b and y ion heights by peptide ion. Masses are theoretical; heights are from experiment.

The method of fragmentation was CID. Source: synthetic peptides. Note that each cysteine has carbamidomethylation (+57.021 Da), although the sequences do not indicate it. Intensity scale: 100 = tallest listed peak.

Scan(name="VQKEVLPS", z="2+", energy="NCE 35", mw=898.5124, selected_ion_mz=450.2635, mass_to_charge=np.array([203.10, 228.13, 243.14, 316.19, 336.70, 349.22, 397.74, 400.73, 485.27, 544.30, 584.34, 672.39, 697.42, 800.45]), height=np.array([74, 17, 2, 16, 8, 3, 13, 6, 2, 1, 16, 47, 100, 4]), annotation=["y2+", "b2+", "b4++", "y3+", "y6++", "b6++", "b7++", "y7++", "b4+", "y5+", "b5+", "y6+", "b6+", "y7+"])

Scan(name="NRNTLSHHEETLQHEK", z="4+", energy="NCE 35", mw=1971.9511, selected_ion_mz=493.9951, mass_to_charge=np.array([147.11, 207.11, 243.62, 271.15, 275.14, 276.16, 300.17, 320.83, 327.68, 343.68, 363.84, 378.21, 384.19, 385.19, 406.86, 412.21, 413.21, 429.87, 440.54, 442.73, 458.88, 478.24, 480.74, 486.24, 507.25, 520.92, 541.27, 545.26, 566.61, 568.28, 575.78, 599.33, 609.78, 620.31, 644.31, 654.36, 660.31, 686.36, 687.82, 716.85, 744.37, 755.40, 780.88, 823.42, 884.45, 1013.49, 1150.55]), height=np.array([2, 2, 8, 3, 2, 6, 2, 2, 7, 5, 4, 27, 12, 5, 13, 6, 25, 12, 20, 7, 12, 10, 28, 42, 4, 6, 33, 18, 24, 4, 25, 8, 61, 5, 20, 14, 54, 8, 100, 12, 6, 8, 22, 10, 2, 3, 3]), annotation=["y1+", "y3++", "b4++", "b2+", "b7+++", "y2+", "b5++", "b8+++", "y5++", "b6++", "b9+++", "y6++", "y9+++", "b3+", "b10+++", "b7++", "y3+", "y10+++", "b11+++", "y7++", "y11+++", "b12+++", "b8++", "b4+", "y8++", "b13+++", "y4+", "b9++", "b14+++", "y14+++", "y9++", "b5+", "b10++", "y15+++", "y10++", "y5+", "b11++", "b6+", "y11++", "b12++", "y12++", "y6+", "b13++", "b7+", "y7+", "y8+", "y9+"])

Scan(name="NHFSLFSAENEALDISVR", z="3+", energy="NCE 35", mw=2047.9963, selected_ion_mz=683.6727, mass_to_charge=np.array([252.11, 274.19, 300.15, 351.71, 361.22, 373.68, 387.23, 399.18, 417.20, 451.75, 452.72, 474.30, 486.21, 508.77, 517.24, 573.29, 574.26, 589.33, 599.29, 608.81, 638.78, 652.33, 674.30, 702.41, 725.86, 730.84, 746.36, 773.45, 782.40, 788.36, 825.92, 833.39, 844.90, 888.42, 899.45, 902.49, 904.43, 937.95, 967.98, 1016.54, 1033.47, 1147.52, 1347.60]), height=np.array([1, 21, 1, 3, 66, 3, 1, 1, 1, 6, 4, 32, 3, 10, 10, 6, 14, 89, 7, 4, 62, 14, 100, 80, 4, 55, 15, 67, 10, 67, 3, 11, 100, 77, 2, 26, 13, 8, 3, 14, 13, 3, 1]), annotation=["b2+", "y2+", "b5++", "y6++", "y3+", "b6++", "y7++", "b3+", "b7++", "y8++", "b8++", "y4+", "b4+", "y9++", "b9++", "y10++", "b10++", "y5+", "b5+", "y11++", "b11++", "y12++", "b12++", "y6+", "y13++", "b13++", "b6+", "y7+", "y14++", "b14++", "y15++", "b7+", "b15++", "b16++", "y16++", "y8+", "b8+", "b17++", "y17++", "y9+", "b9+", "b10+", "b12+"])

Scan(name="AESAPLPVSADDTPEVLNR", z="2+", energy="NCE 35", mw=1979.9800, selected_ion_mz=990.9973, mass_to_charge=np.array([289.16, 402.25, 501.31, 565.28, 569.29, 706.85, 727.41, 763.40, 765.41, 811.92, 828.46, 847.44, 852.45, 890.96, 923.48, 943.48, 1038.51, 1058.51, 1129.55, 1153.54, 1216.58, 1254.58, 1315.65, 1412.70, 1480.68, 1525.79, 1579.75, 1622.84, 1692.83, 1693.88, 1806.88]), height=np.array([1, 8, 5, 2, 11, 34, 37, 1, 10, 80, 18, 27, 2, 18, 5, 10, 4, 16, 12, 9, 53, 14, 3, 100, 3, 3, 7, 18, 4, 2, 2]), annotation=["y2+", "y3+", "y4+", "y10++", "b6+", "y13++", "y6+", "y14++", "b8+", "y15++", "y7+", "y16++", "b9+", "y17++", "b10+", "y8+", "b11+", "y9+", "y10+", "b12+", "y11+", "b13+", "y12+", "y13+", "b15+", "y14+", "b16+", "y15+", "b17+", "y16+", "b18+"])

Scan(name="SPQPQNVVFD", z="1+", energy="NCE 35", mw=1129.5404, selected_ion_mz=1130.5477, mass_to_charge=np.array([380.18, 538.26, 652.30, 721.35, 751.37, 818.40, 850.44, 946.46, 997.51, 1043.52]), height=np.array([1, 21, 5, 3, 49, 100, 84, 15, 66, 9]), annotation=["y3+", "b5+", "b6+", "y6+", "b7+", "y7+", "b8+", "y8+", "b9+", "y9+"])

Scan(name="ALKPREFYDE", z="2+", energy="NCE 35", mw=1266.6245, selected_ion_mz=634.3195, mass_to_charge=np.array([263.09, 313.22, 410.28, 426.15, 478.21, 503.28, 542.26, 560.79, 566.38, 573.22, 598.80, 695.42, 842.49, 858.36, 955.42, 1005.55, 1083.51, 1120.58]), height=np.array([3, 2, 1, 2, 1, 15, 62, 79, 2, 1, 6, 4, 8, 2, 100, 10, 10, 4]), annotation=["y2+", "b3+", "b4+", "y3+", "y7++", "b8++", "y8++", "b9++", "b5+", "y4+", "y9++", "b6+", "b7+", "y6+", "y7+", "b8+", "y8+", "b9+"])

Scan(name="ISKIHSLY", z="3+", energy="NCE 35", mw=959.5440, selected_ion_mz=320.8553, mass_to_charge=np.array([165.11, 182.08, 201.12, 260.13, 290.18, 295.17, 329.22, 333.70, 380.72, 382.20, 390.24, 424.24, 579.36, 666.39]), height=np.array([12, 36, 6, 1, 15, 2, 1, 7, 20, 7, 57, 100, 5, 3]), annotation=["b3++", "y1+", "b2+", "y4++", "b5++", "y2+", "b3+", "b6++", "y6++", "y3+", "b7++", "y7++", "b5+", "b6+"])

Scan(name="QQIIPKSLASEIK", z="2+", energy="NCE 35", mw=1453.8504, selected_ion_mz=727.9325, mass_to_charge=np.array([260.20, 370.21, 438.26, 483.29, 486.79, 747.42, 972.57, 1085.66, 1195.67, 1198.74]), height=np.array([4, 8, 8, 4, 4, 8, 100, 12, 4, 12]), annotation=["y2+", "b3+", "y8++", "b4+", "y9++", "y7+", "y9+", "y10+", "b11+", "y11+"])

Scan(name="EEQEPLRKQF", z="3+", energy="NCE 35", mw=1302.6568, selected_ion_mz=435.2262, mass_to_charge=np.array([166.09, 259.09, 346.22, 387.15, 394.74, 422.24, 459.26, 505.77, 523.29, 569.80]), height=np.array([19, 3, 1, 1, 85, 7, 84, 7, 19, 100]), annotation=["y1+", "b2+", "y5++", "b3+", "y6++", "y3+", "y7++", "b8++", "y8++", "b9++"])